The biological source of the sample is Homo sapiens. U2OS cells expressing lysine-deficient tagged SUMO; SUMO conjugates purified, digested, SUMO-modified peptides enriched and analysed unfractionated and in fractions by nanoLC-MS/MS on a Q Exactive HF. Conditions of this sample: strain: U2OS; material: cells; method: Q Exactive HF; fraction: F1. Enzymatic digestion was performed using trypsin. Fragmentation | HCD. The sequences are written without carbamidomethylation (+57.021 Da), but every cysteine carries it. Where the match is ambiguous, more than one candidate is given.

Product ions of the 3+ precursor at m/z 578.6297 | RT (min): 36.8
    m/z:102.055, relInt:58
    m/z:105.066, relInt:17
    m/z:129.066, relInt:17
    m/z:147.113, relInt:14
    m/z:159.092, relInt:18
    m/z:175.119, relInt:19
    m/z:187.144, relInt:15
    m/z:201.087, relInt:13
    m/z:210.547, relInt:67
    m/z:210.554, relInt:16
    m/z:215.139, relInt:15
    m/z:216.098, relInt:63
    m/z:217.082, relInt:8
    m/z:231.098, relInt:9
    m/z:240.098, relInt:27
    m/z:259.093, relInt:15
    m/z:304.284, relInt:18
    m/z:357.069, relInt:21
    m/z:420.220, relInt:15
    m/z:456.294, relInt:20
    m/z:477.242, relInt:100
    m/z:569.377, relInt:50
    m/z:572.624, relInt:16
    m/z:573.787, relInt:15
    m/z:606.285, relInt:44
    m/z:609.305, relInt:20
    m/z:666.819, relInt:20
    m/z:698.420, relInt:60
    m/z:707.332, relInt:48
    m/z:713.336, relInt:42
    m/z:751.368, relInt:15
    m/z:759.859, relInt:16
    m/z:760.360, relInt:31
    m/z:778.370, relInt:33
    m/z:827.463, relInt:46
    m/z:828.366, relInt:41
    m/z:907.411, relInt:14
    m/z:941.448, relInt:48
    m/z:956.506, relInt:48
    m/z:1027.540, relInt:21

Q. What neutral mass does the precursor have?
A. (m/z − 1.00728) × 3 = 1732.867 Da.

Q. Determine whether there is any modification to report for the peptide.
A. No, none.

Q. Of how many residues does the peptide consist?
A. Residues: 16.

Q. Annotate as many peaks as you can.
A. 175.119 is y1 +R; 420.220 is y4 +GTS; 477.242 is y5 +G; 606.285 is y6 +E; 707.332 is y7 +T; 778.370 is y8 +A; 907.411 is y9 +E; 456.294 is b4; 569.377 is b5 +L; 698.420 is b6 +E; 827.463 is b7 +E; 956.506 is b8 +E; 1027.540 is b9 +A; 760.360 is y8-H2O; 572.624 is prec-H2O+++; 201.087 is EA internal; 216.098 is GGT internal; 231.098 is TE internal; 259.093 is EE internal; 102.055 is E immonium

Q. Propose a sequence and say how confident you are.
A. RLSVLEEEATEGGTSR - almost certain